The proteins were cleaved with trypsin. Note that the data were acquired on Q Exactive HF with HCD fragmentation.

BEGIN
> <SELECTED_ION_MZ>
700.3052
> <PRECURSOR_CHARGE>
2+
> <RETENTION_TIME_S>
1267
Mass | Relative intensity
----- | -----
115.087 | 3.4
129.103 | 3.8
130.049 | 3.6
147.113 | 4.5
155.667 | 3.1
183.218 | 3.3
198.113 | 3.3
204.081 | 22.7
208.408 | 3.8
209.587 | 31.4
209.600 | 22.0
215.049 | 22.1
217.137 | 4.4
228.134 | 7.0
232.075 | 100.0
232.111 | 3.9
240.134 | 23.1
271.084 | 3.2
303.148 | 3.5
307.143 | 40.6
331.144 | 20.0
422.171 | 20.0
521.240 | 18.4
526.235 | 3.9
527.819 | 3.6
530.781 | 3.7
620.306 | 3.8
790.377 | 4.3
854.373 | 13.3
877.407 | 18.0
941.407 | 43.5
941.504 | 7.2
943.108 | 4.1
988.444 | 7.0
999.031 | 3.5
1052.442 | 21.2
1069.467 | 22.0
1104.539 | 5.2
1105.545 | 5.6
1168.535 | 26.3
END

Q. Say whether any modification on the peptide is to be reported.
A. Affirmative: carbamidomethylation on C2, oxidation on M7 and carbamidomethylation on C11.

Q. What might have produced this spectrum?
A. AC(+57.02)VQSSM(+15.99)VVDC(+57.02)K
Estimated confidence: very strong, 99%

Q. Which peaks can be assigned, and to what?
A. 147.113 y1, 307.143 y2, 422.171 y3, 521.240 y4, 620.306 y5, 854.373 y7, 941.407 y8, 1069.467 y9, 1168.535 y10, 232.075 b2, 331.144 b3, 129.103 y1-H2O, 790.377 y7-CH4SO, 877.407 y8-CH4SO, 1052.442 y9-NH3, 526.235 y9-H2O^2, 1104.539 y10-CH4SO, 204.081 a2, 303.148 a3, 228.134 int. VQ, 1105.545 y10-CH4SO iso1

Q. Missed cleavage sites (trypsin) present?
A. No site was missed.

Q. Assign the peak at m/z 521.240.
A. m/z 521.240 is y4: the last 4 residues (VDCK), charge 1+.

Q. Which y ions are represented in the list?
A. y1, y2, y3, y4, y5, y7, y8, y9 and y10.